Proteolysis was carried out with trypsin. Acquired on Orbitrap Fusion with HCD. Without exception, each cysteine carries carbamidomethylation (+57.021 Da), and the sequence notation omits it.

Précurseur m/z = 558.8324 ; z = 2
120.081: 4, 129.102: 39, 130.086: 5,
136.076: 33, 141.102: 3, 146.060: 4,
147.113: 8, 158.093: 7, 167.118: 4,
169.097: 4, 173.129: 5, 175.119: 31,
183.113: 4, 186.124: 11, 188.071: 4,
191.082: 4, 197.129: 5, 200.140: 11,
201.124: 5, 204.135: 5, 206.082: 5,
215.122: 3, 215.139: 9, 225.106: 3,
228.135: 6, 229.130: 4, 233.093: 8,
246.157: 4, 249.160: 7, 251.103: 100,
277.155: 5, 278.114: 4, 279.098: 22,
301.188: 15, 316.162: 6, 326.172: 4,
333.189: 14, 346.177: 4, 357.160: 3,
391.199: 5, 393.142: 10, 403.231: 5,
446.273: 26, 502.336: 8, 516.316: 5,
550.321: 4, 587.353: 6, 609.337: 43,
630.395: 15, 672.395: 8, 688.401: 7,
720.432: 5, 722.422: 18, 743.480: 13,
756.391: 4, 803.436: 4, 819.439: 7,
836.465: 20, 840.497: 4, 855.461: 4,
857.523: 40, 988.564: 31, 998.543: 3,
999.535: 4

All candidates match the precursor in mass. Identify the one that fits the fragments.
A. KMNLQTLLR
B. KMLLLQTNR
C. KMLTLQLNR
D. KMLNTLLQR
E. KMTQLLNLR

Select A (KMNLQTLLR).

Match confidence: 99%
Ion assignments: 175.12 -> y1, 502.34 -> y4, 630.40 -> y5, 743.48 -> y6, 857.52 -> y7, 988.56 -> y8, 158.09 -> y1-NH3, 840.50 -> y7-NH3, 357.16 -> b3-NH3, 550.32 -> prec-NH3++
Likely also present: DYNLYLSAR (2+), giving 246.16 -> y2, 279.10 -> b2, 333.19 -> y3, 393.14 -> b3, 446.27 -> y4, 609.34 -> y5, 722.42 -> y6, 836.47 -> y7, 999.54 -> y8